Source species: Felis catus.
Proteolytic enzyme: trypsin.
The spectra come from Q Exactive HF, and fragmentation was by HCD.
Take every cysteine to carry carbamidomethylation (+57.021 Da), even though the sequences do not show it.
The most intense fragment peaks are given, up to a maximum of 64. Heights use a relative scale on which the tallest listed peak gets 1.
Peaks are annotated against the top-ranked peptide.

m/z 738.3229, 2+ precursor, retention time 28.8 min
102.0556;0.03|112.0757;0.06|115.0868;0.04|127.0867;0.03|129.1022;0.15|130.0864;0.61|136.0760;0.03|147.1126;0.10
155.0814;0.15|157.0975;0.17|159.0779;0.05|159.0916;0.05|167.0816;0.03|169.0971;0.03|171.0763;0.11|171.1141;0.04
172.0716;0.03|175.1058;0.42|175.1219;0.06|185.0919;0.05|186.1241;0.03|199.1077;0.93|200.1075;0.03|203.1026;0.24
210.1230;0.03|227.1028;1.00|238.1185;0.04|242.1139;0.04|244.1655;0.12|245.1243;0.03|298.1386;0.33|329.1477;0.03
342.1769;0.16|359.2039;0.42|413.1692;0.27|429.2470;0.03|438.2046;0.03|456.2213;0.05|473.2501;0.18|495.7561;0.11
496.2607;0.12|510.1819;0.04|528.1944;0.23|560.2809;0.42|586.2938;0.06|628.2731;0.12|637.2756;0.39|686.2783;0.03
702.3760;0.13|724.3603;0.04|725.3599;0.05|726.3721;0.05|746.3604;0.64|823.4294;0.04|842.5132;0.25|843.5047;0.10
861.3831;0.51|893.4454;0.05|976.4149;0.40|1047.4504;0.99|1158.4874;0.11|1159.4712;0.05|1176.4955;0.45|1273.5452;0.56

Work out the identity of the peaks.
y1 +R 175.1219, y3 +PS 359.2039, y4 +N 473.2501, y5 +S 560.2809, y6 +W 746.3604, y7 +D 861.3831, y8 +D 976.4149, y9 +A 1047.4504, y10 +E 1176.4955, y11 +P 1273.5452, y11^2+ 637.2756, b2 +TT 203.1026, y2-NH3 245.1243, y3-NH3 342.1769, y4-NH3 456.2213, y10-H2O 1158.4874, y10-NH3 1159.4712, y11-H2O^2+ 628.2731, b2-H2O 185.0919, a2 175.1058, internal-TP-CO 171.1141, internal-TP 199.1077, internal-PE 227.1028, internal-PEA 298.1386, internal-PEAD 413.1692, internal-PEADD 528.1944, immonium E 102.0556, immonium W 159.0916

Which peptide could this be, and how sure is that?
TTPEADDWSNPSR
Conf.: 99%

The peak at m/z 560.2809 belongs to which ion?
m/z 560.2809 represents y5, namely the last 5 residues (SNPSR), charge 1+.